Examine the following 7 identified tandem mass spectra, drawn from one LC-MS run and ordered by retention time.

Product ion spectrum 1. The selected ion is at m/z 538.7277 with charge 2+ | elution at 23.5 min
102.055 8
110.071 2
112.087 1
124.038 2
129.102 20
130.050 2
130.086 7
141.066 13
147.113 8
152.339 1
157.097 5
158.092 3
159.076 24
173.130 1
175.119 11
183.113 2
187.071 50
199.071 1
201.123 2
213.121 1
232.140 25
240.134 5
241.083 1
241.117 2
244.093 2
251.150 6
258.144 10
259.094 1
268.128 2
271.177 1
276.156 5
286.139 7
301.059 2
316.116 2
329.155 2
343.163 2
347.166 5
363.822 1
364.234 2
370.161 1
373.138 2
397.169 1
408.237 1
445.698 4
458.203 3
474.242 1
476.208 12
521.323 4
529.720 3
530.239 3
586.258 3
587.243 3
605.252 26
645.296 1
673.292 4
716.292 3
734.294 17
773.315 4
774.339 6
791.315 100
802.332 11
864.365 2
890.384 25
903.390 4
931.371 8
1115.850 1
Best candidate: GEVGEEEDGR (secure, 99%)
Intensity explained: 74% | Bonds covered: 8 of 9
Ions assigned: imm E at 102.055; imm R-17 at 112.087; internal VG-28 at 129.102; internal VG at 157.097; y1-17 at 158.092; a2 at 159.076; y1 at 175.119; b2 at 187.071; y2 at 232.140; internal EE-18 at 241.083; a3 at 258.144; internal EE at 259.094; b3-18 at 268.128; b3 at 286.139; internal GEE at 316.116; y3-18 at 329.155; b4 at 343.163; y3 at 347.166; y8^2+ at 445.698; y4-18 at 458.203; y4 at 476.208; precursor-18^2+ at 529.720; y5-18 at 587.243; y5 at 605.252; y6 at 734.294; y7 at 791.315; y8 at 890.384

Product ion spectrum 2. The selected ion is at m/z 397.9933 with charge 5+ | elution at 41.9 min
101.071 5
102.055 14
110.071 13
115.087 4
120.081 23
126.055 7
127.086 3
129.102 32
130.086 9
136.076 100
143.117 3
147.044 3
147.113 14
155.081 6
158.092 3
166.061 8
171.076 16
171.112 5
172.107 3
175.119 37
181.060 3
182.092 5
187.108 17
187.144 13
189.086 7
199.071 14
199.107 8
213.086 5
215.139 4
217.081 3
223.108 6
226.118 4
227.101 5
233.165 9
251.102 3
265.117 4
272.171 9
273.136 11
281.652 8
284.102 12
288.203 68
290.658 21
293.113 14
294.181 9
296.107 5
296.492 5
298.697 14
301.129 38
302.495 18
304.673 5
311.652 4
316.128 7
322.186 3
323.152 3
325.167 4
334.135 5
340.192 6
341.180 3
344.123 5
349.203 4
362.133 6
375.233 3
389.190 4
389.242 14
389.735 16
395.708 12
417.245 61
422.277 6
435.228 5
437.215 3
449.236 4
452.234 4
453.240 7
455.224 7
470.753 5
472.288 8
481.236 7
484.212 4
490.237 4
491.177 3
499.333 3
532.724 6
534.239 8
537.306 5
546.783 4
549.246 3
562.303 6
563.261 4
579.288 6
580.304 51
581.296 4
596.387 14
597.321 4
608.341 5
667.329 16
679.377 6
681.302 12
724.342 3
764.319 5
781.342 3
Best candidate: YHPDKNPDNPEAADKFK (secure, 99%)
Intensity explained: 33% | Bonds covered: 9 of 16
Ions assigned: imm E at 102.055; imm H at 110.071; imm F at 120.081; y1-18 at 129.102; y1-17 at 130.086; imm Y at 136.076; y1 at 147.113; a2 at 273.136; y2 at 294.181; b2 at 301.129; y8^3+ at 302.495; y5^2+ at 304.673; y6^2+ at 340.192; internal PDK at 341.180; y7-18^2+ at 395.708; y3 at 422.277; y8^2+ at 453.240; internal PDKN at 455.224; b8^2+ at 484.212; b9-17^2+ at 532.724; y4 at 537.306; y5 at 608.341; y6 at 679.377

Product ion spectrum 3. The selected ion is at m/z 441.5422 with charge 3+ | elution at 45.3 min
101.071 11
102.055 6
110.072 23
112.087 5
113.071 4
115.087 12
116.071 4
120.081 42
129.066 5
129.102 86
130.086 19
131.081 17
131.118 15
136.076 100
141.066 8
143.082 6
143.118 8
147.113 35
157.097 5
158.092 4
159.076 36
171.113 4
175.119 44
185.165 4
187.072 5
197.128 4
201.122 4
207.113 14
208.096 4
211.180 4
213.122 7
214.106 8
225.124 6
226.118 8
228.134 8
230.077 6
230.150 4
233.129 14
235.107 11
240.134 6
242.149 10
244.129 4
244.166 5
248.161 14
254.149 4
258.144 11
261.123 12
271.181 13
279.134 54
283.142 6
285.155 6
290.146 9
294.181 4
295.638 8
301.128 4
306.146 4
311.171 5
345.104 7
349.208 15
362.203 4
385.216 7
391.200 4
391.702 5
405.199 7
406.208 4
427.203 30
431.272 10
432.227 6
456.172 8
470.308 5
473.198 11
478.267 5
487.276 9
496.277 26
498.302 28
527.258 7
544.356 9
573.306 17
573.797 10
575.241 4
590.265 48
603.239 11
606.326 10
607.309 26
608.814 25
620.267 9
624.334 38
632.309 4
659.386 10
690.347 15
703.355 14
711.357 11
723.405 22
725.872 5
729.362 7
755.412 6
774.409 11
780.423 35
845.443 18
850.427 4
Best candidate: KDNDFIYHDR (secure, 99%)
Intensity explained: 29% | Bonds covered: 7 of 9
Ions assigned: imm H at 110.072; imm R-17 at 112.087; imm F at 120.081; imm Y at 136.076; y1-17 at 158.092; y1 at 175.119; y3^2+ at 214.106; b2-18 at 226.118; b2 at 244.129; y2 at 290.146; y4^2+ at 295.638; internal DND at 345.104; y3 at 427.203; b4-17 at 456.172; b4 at 473.198; y4 at 590.265; b5-17 at 603.239; b5 at 620.267; y5 at 703.355; y6 at 850.427
Looks chimeric with: TGVQFTTK [z=2] - y1 at 147.113; b2 at 159.076; y2 at 248.161; b3 at 258.144; y3 at 349.208; y4 at 496.277; y5 at 624.334; y6 at 723.405; y7 at 780.423

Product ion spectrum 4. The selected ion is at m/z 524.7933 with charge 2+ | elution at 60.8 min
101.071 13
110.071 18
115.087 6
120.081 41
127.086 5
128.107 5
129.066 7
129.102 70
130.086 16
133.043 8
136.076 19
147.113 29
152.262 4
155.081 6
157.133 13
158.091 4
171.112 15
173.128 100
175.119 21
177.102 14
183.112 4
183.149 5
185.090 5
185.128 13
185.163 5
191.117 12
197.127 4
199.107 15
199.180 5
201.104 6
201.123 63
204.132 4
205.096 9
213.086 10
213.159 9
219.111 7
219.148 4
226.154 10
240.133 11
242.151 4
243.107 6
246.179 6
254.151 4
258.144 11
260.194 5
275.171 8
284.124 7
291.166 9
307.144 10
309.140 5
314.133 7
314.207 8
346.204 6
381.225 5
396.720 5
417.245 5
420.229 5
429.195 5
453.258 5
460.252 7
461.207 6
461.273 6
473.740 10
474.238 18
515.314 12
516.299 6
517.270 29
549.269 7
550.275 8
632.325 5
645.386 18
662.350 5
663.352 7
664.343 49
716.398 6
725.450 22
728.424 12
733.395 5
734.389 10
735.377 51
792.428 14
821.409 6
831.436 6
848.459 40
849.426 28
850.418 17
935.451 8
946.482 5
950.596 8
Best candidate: TVIAFGGQQK (secure, 99%)
Intensity explained: 47% | Bonds covered: 7 of 9
Ions assigned: imm Q at 101.071; imm F at 120.081; y1-18 at 129.102; y1-17 at 130.086; y1 at 147.113; a2 at 173.128; b2-18 at 183.112; b2 at 201.123; internal GGQ at 243.107; y2-17 at 258.144; y2 at 275.171; b3 at 314.207; y4 at 460.252; y5 at 517.270; y6 at 664.343; y7 at 735.377; y8-17 at 831.436; y8 at 848.459

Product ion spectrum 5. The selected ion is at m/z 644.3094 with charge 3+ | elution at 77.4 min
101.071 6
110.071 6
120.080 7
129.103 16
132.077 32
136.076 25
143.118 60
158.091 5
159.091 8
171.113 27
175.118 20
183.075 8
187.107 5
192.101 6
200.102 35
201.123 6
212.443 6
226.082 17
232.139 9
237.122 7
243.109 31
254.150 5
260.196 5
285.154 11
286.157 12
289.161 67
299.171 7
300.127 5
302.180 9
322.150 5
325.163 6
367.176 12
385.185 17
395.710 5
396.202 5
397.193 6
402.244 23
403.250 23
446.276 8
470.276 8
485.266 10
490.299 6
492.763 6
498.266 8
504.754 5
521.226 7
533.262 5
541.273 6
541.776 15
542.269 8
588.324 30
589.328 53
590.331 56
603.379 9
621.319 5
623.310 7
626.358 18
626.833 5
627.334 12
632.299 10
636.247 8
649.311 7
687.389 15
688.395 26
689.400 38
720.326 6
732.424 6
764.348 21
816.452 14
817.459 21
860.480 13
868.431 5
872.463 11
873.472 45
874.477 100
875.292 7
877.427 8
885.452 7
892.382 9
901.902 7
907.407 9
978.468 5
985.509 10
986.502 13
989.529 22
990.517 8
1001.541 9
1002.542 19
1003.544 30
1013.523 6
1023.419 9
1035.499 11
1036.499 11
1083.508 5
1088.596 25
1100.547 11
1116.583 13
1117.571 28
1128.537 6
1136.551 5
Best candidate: KGADIM(ox)YTGTLDC(cam)WRK (probable, 90%)
Intensity explained: 11% | Bonds covered: 9 of 15
Ions assigned: b3-18^2+ at 120.080; y1-18 at 129.103; imm Y at 136.076; imm W at 159.091; y4^2+ at 325.163; b5 at 485.266; b6 at 632.299; y4 at 649.311; y5 at 764.348; y6 at 877.427; y15^2+ at 901.902; y7 at 978.468; y8 at 1035.499; y8 M+1 at 1036.499; y9 at 1136.551
Looks chimeric with: GINQGQVWIGGR [z=2] - b2 at 171.113; y1 at 175.118; y2 at 232.139; b3 at 285.154; y3 at 289.161; y4 at 402.244; y5 at 588.324; y6 at 687.389; y8 at 872.463

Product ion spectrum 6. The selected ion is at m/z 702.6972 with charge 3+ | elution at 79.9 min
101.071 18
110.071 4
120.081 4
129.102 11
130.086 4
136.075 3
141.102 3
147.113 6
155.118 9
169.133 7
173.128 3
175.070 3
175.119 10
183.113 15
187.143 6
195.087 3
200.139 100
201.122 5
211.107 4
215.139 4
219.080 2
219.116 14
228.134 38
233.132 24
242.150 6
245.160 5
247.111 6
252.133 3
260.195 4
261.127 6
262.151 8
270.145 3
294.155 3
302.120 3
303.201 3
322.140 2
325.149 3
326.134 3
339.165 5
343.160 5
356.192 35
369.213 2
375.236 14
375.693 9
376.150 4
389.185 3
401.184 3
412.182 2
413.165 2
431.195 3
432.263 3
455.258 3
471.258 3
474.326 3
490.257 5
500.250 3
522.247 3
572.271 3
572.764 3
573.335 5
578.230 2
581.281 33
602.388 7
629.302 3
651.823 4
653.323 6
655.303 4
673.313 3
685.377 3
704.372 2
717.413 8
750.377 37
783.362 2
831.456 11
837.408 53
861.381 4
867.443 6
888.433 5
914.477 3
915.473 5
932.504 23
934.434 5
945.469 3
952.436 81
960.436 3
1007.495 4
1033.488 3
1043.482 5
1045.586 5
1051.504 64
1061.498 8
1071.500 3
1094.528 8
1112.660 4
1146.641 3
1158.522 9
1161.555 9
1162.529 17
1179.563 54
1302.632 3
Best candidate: M(ox)IQDGKGDVTITNDGATILK (secure, 99%)
Intensity explained: 18% | Bonds covered: 13 of 19
Ions assigned: imm Q at 101.071; y1-18 at 129.102; y1-17 at 130.086; y1 at 147.113; y3^2+ at 187.143; a2 at 233.132; y2 at 260.195; b2 at 261.127; b3 at 389.185; b8^2+ at 431.195; y4 at 474.326; b10-18^2+ at 522.247; y6 at 602.388; b12-18^2+ at 629.302; y7 at 717.413; y8 at 831.456; b8 at 861.381; y9-17 at 915.473; y9 at 932.504; b9 at 960.436; b10-18 at 1043.482; y10 at 1045.586; b10 at 1061.498; y11 at 1146.641

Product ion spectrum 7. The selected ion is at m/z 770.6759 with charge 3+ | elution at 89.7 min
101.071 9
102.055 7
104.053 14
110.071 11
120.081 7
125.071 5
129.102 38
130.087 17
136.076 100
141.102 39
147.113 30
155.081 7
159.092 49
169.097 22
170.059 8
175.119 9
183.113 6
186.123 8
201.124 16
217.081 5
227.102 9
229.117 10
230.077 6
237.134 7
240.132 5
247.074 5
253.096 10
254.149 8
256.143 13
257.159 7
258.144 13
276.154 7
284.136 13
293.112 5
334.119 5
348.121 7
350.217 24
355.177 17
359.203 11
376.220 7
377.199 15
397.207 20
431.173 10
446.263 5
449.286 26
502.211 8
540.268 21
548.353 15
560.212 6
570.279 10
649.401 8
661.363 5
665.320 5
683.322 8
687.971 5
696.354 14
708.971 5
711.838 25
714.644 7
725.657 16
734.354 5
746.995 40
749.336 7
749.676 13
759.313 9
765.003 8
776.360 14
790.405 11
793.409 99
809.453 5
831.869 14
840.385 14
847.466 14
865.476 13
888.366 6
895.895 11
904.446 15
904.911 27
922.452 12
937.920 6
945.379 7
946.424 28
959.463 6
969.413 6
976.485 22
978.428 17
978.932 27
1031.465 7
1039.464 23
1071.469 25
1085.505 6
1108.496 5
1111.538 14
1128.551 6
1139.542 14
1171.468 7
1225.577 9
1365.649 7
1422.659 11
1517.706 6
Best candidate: APWM(ox)EQEGPEYWERETQK (secure, 99%)
Intensity explained: 58% | Bonds covered: 14 of 17
Ions assigned: imm Q at 101.071; imm E at 102.055; imm M at 104.053; y1-18 at 129.102; y1-17 at 130.087; imm Y at 136.076; a2 at 141.102; y1 at 147.113; internal GP at 155.081; imm W at 159.092; b2 at 169.097; internal PE at 227.102; y2-18 at 257.159; y2-17 at 258.144; internal EY at 293.112; internal WM(ox) at 334.119; b3 at 355.177; y3 at 376.220; internal PWM(ox) at 431.173; b4 at 502.211; y8^2+ at 570.279; y5 at 661.363; y10^2+ at 683.322; y11^2+ at 711.838; y16^3+ at 714.644; y17^3+ at 746.995; b6 at 759.313; precursor-17^3+ at 765.003; y12^2+ at 776.360; y6 at 790.405; y13-17^2+ at 831.869; y13^2+ at 840.385; b7 at 888.366; y14-18^2+ at 895.895; y14^2+ at 904.911; b8 at 945.379; y15-64^2+ at 946.424; y7-17 at 959.463; y15-18^2+ at 969.413; y7 at 976.485; y15^2+ at 978.428; y15^2+ M+1 at 978.932; y16-64^2+ at 1039.464; y16^2+ at 1071.469; y8 at 1139.542; b10 at 1171.468; y10 at 1365.649; y11 at 1422.659
Looks chimeric with: VIHVVTSEMDNYEPGVYTEK [z=3] - y2 at 276.154; b3 at 350.217; b4 at 449.286; y4 at 540.268; b5 at 548.353; b6 at 649.401; y6 at 696.354; y7 at 793.409; b8 at 865.476; y8 at 922.452

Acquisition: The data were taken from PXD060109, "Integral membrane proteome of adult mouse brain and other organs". Organism of origin: Mus musculus. Experimental condition: genotype: wild type; material: spleen; extract: integral membrane fraction (carbonate-extracted); time: adult. Peptides were generated by digestion with trypsin.